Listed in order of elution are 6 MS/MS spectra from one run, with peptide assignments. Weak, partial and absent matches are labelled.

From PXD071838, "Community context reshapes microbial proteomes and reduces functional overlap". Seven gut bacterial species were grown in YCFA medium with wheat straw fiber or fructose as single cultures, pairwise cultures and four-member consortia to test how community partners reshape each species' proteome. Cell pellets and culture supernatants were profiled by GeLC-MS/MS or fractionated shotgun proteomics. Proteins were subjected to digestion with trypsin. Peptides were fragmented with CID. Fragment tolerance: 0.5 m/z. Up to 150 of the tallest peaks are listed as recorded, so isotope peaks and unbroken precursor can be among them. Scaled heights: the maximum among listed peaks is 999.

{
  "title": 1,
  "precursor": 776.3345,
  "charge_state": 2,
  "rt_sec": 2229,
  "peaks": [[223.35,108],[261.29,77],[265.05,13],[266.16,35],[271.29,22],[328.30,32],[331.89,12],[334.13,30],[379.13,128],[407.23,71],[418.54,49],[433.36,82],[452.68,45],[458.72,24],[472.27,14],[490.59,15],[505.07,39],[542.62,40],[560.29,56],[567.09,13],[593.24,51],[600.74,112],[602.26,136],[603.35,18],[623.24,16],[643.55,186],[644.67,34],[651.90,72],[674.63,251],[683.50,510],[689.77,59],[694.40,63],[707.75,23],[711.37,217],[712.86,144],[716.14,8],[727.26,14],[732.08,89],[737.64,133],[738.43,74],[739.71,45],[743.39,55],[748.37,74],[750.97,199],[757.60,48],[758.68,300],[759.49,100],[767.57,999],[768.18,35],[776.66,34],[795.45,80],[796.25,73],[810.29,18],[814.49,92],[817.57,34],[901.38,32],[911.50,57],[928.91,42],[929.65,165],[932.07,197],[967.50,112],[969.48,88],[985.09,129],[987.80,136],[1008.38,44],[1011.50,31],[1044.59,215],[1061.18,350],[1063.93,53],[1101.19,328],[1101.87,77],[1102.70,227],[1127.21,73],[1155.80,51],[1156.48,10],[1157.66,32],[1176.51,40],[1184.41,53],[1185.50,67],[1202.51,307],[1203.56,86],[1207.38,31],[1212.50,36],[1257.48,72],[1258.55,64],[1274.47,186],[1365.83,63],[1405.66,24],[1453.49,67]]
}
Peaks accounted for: 379.13 y3, 643.55 y5, 814.49 y7, 929.65 y8, 1044.59 y9, 1101.19 y10, 1202.51 y11, 683.50 y12(2+), 623.24 b6, 795.45 b8, 1274.47 b12, 1405.66 b13, 911.50 y8-18, 1184.41 y11-18, 1185.50 y11-17, 433.36 b4-18, 1156.48 b11-17, 1257.48 b12-17, 767.57 precursor-18(2+), 644.67 y5 iso1, 1203.56 y11 iso1, 1258.55 b12-17 iso1
ID: VSYTGDN(+0.98)GNTYTMK
Confidence: very high
Precursor mass error: -0.9 ppm
Explained intensity: 42%
Protein's organism: Butyrivibrio fibrisolvens
Observed mass: 1550.654 Da
Residues whose order the peaks leave open: V1-S2, T10-Y11

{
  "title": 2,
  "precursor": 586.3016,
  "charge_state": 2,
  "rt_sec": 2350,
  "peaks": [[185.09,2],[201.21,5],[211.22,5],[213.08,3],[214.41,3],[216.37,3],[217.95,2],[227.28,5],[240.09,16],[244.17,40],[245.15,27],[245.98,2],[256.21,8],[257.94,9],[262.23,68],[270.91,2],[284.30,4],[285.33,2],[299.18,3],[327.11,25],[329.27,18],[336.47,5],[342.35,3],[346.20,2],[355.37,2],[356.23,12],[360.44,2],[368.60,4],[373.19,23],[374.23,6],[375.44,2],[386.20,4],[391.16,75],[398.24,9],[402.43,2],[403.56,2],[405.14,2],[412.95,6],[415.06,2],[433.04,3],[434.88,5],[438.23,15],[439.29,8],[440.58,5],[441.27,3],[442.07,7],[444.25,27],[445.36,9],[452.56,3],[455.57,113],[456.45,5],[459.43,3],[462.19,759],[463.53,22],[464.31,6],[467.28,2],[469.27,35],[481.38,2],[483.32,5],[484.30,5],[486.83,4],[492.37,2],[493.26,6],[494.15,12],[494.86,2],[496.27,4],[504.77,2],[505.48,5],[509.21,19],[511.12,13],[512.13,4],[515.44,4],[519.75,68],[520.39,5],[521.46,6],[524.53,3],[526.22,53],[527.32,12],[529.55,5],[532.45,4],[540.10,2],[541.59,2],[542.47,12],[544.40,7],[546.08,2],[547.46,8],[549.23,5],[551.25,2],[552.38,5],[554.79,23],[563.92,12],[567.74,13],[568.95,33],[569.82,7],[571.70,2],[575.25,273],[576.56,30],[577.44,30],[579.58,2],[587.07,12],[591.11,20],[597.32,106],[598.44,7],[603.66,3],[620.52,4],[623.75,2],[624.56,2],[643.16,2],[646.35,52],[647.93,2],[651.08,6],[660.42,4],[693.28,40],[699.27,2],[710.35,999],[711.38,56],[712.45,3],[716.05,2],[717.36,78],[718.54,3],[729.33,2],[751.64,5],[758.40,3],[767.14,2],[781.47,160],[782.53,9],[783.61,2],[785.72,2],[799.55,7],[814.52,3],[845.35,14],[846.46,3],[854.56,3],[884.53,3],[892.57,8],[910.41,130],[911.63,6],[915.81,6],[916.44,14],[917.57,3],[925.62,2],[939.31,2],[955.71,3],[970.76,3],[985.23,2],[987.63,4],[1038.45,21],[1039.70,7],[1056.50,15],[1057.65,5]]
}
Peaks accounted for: 262.23 y2, 391.16 y3, 462.19 y4, 575.25 y5, 646.35 y6, 717.36 y7, 327.11 b4, 526.22 b6, 597.32 b7, 710.35 b8, 781.47 b9, 910.41 b10, 1038.45 b11, 244.17 y2-18, 373.19 y3-18, 444.25 y4-18, 693.28 b8-17, 577.44 precursor-18(2+), 374.23 y3-18 iso1, 445.36 y4-18 iso1, 527.32 b6 iso1, 598.44 b7 iso1, 711.38 b8 iso1, 718.54 y7 iso1, 782.53 b9 iso1
ID: LAAAQAAIAEQN(+0.98)
Confidence: very high
Precursor mass error: +0.5 ppm
Explained intensity: 76%
Protein's organism: Butyrivibrio fibrisolvens
Observed mass: 1170.589 Da
Residues whose order the peaks leave open: L1-A4

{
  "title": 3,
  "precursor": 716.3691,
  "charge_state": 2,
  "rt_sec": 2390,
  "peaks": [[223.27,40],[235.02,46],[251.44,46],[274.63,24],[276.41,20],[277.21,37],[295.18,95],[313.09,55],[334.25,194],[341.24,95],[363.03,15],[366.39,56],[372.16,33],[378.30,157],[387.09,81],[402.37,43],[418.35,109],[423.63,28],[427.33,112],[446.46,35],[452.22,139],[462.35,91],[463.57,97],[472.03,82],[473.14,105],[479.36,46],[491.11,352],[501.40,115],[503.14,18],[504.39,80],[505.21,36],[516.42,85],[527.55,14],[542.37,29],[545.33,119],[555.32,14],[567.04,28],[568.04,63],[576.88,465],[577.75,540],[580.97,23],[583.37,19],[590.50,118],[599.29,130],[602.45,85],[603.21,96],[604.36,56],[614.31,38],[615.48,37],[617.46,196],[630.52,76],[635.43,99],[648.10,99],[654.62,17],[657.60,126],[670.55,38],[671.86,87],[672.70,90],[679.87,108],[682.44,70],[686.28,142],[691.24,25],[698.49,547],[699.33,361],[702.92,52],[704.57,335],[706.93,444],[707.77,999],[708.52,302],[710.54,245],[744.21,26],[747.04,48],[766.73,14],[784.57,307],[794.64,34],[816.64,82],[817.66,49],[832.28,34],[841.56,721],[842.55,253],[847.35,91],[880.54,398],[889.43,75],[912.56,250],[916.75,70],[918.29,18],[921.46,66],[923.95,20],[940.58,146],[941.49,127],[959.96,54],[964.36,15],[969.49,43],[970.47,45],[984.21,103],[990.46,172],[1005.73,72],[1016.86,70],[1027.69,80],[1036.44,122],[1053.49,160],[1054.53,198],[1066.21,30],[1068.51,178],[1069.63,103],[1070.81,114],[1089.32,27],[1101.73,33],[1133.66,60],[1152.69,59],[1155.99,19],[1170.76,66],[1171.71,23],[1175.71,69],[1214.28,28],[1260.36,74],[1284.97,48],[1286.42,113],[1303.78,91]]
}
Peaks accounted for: 462.35 y4, 599.29 y5, 670.55 y6, 784.57 y7, 841.56 y8, 940.58 y9, 1053.49 y10, 576.88 y11(2+), 378.30 b3, 491.11 b4, 590.50 b5, 969.49 b9, 1068.51 b10, 706.93 precursor-18(2+), 707.77 precursor-17(2+), 842.55 y8 iso1, 1069.63 b10 iso1
ID: YDVLVGNAHVTDK with an M+1 precursor
Confidence: very high
Explained intensity: 34%
Protein's organism: Butyrivibrio fibrisolvens
Observed mass: 1430.724 Da (M+1 peak)
Residues whose order the peaks leave open: Y1-D2, T11-K13

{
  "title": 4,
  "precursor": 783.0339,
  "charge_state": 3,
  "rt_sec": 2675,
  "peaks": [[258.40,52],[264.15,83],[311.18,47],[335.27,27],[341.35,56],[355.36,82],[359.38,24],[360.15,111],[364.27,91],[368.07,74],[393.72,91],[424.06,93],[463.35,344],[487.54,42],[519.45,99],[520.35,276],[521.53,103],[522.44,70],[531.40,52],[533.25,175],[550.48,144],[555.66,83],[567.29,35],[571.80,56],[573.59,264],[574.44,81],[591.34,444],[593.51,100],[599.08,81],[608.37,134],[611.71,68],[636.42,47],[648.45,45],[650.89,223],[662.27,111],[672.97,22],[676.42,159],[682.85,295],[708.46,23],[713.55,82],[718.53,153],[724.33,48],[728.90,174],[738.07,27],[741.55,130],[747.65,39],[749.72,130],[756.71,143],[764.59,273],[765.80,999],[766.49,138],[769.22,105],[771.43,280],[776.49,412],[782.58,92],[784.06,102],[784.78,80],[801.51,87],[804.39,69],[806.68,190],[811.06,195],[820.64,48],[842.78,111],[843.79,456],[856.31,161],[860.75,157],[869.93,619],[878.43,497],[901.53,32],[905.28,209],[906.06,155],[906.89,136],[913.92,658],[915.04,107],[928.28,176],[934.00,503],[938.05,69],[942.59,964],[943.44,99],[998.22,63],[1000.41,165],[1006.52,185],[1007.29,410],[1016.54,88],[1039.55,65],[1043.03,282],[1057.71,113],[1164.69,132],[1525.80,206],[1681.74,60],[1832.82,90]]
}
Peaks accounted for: 335.27 y3, 463.35 y5, 520.35 y6, 591.34 y7, 662.27 y8, 820.64 y10, 1006.52 y12, 1043.03 y22(2+), 728.90 b13(2+), 764.59 b14(2+), 843.79 b16(2+), 942.59 b19(2+), 1007.29 b21(2+), 1057.71 b22(2+), 869.93 b17-18(2+), 934.00 b19-18(2+), 998.22 b21-18(2+), 521.53 y6 iso1
ID: DFGIANTN(+0.98)SEKYDAASAAGGATSK
Confidence: low
Other candidates: DFGIAN(+0.98)TNSEKYDAASAAGGATSK (very low); DFGIANTNSEKYDAASAAGGATSK with an M+1 precursor (very low)
Deamidation and a 13C precursor both add about 1 Da.
Observed mass: 2346.080 Da

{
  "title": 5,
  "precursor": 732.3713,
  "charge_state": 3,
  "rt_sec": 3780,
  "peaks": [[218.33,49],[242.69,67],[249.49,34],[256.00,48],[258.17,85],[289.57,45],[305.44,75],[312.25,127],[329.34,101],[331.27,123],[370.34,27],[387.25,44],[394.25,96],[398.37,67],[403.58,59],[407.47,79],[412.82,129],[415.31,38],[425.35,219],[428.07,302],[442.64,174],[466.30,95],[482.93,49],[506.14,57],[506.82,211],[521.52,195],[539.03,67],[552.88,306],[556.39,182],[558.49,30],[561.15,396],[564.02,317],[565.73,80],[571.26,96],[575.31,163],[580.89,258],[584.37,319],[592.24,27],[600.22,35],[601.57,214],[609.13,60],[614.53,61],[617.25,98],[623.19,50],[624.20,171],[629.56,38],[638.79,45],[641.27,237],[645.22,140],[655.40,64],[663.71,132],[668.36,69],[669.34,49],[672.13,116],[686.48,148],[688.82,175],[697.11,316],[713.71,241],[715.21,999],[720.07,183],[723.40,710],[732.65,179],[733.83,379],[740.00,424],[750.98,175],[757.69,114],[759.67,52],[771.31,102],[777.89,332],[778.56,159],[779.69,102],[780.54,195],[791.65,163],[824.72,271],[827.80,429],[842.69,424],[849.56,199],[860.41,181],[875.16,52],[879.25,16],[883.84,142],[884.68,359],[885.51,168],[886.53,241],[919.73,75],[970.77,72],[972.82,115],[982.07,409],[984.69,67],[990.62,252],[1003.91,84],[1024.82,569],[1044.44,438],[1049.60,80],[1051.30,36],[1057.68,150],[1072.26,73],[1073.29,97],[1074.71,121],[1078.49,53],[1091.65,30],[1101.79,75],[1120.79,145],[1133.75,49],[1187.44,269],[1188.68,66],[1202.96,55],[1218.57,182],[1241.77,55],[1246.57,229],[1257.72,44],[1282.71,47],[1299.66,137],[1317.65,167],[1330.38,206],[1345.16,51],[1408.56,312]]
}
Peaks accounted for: -
ID: no peptide assigned
Observed mass: 2194.092 Da

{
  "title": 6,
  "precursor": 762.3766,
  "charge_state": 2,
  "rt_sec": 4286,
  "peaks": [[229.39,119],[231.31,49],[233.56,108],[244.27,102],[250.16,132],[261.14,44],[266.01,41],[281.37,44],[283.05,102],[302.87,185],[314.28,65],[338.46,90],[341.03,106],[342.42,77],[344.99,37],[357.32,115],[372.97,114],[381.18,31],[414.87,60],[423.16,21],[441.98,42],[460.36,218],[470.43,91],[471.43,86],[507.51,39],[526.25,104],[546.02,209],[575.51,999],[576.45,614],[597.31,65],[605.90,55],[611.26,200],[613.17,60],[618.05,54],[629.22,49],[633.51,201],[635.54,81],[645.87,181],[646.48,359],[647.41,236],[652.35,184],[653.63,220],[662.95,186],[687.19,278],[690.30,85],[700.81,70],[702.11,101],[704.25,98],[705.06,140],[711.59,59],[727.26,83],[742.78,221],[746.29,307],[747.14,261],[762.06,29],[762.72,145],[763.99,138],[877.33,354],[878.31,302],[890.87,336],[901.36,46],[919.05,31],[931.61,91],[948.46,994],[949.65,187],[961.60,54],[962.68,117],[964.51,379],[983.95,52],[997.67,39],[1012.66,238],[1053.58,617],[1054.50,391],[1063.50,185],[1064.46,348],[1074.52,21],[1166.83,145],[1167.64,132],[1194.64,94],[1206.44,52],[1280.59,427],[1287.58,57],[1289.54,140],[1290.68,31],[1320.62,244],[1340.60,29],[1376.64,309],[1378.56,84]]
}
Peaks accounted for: 460.36 y4, 575.51 y5, 646.48 y6, 890.87 y8, 1053.58 y9, 1166.83 y10, 244.27 b2, 357.32 b3, 470.43 b4, 633.51 b5, 877.33 b7, 948.46 b8, 1063.50 b9, 1289.54 b11, 1376.64 b12, 931.61 b8-17, 949.65 b8 iso1, 1054.50 y9 iso1, 1167.64 y10 iso1, 1290.68 b11 iso1
ID: DQLIYMIADPESK with an M+1 precursor
Confidence: very high
Explained intensity: 41%
Protein's organism: Butyrivibrio fibrisolvens
Observed mass: 1522.739 Da (M+1 peak)
Residues whose order the peaks leave open: D1-Q2, M6-I7, P10-E11